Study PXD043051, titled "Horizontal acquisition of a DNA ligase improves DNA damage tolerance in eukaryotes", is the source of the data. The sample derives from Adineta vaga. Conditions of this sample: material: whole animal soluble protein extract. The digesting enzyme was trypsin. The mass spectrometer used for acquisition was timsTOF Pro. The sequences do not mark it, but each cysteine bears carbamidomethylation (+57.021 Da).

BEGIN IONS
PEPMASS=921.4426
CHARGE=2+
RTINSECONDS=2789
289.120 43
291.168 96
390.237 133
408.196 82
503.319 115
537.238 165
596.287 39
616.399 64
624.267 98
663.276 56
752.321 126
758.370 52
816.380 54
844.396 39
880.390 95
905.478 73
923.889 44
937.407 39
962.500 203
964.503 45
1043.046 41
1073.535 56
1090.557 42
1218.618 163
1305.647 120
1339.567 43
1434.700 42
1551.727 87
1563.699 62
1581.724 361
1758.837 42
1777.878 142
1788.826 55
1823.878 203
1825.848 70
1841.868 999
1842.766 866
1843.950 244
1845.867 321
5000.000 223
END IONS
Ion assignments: {"291.168": "y3 +SGK", "390.237": "y4 +V", "503.319": "y5 +I", "616.399": "y6 +I", "905.478": "y8 +CE", "962.500": "y9 +G", "1090.557": "y10 +Q", "1218.618": "y12 +GA", "1305.647": "y13 +S", "1434.700": "y14 +E", "1581.724": "y15 +M(ox)", "408.196": "b3 +FIM(ox)", "537.238": "b4 +E", "624.267": "b5 +S", "752.321": "b7 +GA", "880.390": "b8 +Q", "937.407": "b9 +G", "1339.567": "b12 +CEI", "1551.727": "b14 +IV", "1073.535": "y10-NH3", "1563.699": "y15-H2O", "663.276": "b6-H2O", "1841.868": "precursor"}
Proposed sequence: FIM(ox)ESGAQGCEIIVSGK
Probability correct: 99%
Mods: oxidation on M3 | Molecular formula: C78H128N20O27S2 | Theoretical neutral mass: 1840.8699 Da | Precursor mass error: +0.4 ppm | Matched intensity: 57%